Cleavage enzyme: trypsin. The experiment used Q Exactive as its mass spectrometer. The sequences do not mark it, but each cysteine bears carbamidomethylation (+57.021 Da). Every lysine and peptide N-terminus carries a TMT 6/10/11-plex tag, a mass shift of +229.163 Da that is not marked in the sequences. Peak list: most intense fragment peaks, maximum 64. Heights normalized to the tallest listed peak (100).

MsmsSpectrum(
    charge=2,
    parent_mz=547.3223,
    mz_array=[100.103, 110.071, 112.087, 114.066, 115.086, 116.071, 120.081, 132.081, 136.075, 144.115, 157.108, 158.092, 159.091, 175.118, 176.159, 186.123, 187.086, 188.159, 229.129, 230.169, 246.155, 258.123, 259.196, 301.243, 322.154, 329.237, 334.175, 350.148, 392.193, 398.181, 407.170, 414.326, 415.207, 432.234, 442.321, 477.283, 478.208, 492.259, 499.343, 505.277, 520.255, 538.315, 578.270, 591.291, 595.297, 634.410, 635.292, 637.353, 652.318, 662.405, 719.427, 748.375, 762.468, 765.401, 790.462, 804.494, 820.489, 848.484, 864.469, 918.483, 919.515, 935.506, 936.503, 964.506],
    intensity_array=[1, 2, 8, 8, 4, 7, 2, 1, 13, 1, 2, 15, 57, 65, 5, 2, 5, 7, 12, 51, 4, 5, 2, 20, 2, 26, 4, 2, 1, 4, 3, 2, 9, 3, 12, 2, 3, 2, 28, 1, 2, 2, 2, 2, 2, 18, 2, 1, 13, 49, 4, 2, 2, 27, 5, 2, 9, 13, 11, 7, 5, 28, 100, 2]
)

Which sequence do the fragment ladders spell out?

Precursor: m/z 547.3223; charge: 2+; neutral mass: 1092.630 Da.

y series read C-terminus first; origin at water plus a proton (19.018):
y1 175.118: +156.100 = R
y2 246.155: +71.037 = A
y3 432.234: +186.079 = W
y4 595.297: +163.063 = Y
y5 652.318: +57.021 = G
y6 765.401: +113.083 = L/I
End of the y ladder to MH+: 328.24 = V with the terminal +229.16

b ladder (N-terminus first), start = proton (1.007):
b1 329.237: +328.230 = V with the terminal +229.16
b2 442.321: +113.084 = L/I
b3 499.343: +57.022 = G
b4 662.405: +163.062 = Y
b5 848.484: +186.079 = W
b6 919.515: +71.031 = A
From the final b ion to the full peptide (MH+, water subtracted): 156.11 = R

The matching peptide is VIGYWAR; 1092.628 Da is its calculated mass. The ladders do not distinguish L from I.

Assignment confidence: 99%
Ion assignments:
immonium R-NH3: 112.087
immonium Y: 136.075
y1-H2O+: 157.108
y1-NH3+: 158.092
immonium W: 159.091
y1+: 175.118
y2-NH3+: 229.129
cleaved tag: 230.169
y2+: 246.155
int WA: 258.123
a1+: 301.243
int YW-CO: 322.154
b1+: 329.237
int IGY: 334.175
int YW: 350.148
int GYW: 407.170
a2+: 414.326
y3-NH3+: 415.207
y3+: 432.234
b2+: 442.321
int GYWA: 478.208
b3+: 499.343
int IGYW: 520.255
parent-H2O++: 538.315
y4-NH3+: 578.270
y4+: 595.297
a4+: 634.410
y5-NH3+: 635.292
y5+: 652.318
b4+: 662.405
y6-NH3+: 748.375
y6+: 765.401
a5+: 820.489
b5+: 848.484
b6+: 919.515